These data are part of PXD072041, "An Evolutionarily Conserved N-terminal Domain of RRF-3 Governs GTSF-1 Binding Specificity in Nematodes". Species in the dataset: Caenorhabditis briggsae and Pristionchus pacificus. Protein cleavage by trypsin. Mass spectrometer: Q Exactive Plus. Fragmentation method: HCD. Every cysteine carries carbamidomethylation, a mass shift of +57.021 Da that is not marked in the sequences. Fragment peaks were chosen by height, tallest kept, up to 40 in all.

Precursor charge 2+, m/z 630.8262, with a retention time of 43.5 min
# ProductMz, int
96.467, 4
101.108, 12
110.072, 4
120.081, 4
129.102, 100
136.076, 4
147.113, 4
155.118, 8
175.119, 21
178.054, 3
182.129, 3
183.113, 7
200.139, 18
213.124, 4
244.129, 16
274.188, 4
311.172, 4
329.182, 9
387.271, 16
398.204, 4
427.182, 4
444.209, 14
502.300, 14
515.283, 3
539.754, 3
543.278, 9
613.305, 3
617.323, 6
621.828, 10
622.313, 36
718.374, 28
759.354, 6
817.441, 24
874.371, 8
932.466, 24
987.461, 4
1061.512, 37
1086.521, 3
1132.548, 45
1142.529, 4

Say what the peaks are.
y1 +R = 175.12; y2 +V = 274.19; y3 +I = 387.27; y4 +D = 502.30; y5 +D = 617.32; y6 +T = 718.37; y7 +V = 817.44; y8 +D = 932.47; y9 +E = 1061.51; y10 +A = 1132.55; b2 +KA = 200.14; b3 +E = 329.18; b4 +D = 444.21; b5 +V = 543.28; b7 +TD = 759.35; b8 +D = 874.37; b9 +I = 987.46; b10 +V = 1086.52; b2-H2O = 182.13; b2-NH3 = 183.11; b3-H2O = 311.17; b4-NH3 = 427.18; a1 = 101.11; a5 = 515.28; p-NH3²⁺ = 622.31

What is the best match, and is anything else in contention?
{"KAEDVTDDIVR": 0.99}

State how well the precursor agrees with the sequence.
The error is +1.7 ppm, given a calculated m/z of 630.8251.

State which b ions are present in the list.
b2, b3, b4, b5, b7, b8, b9 and b10.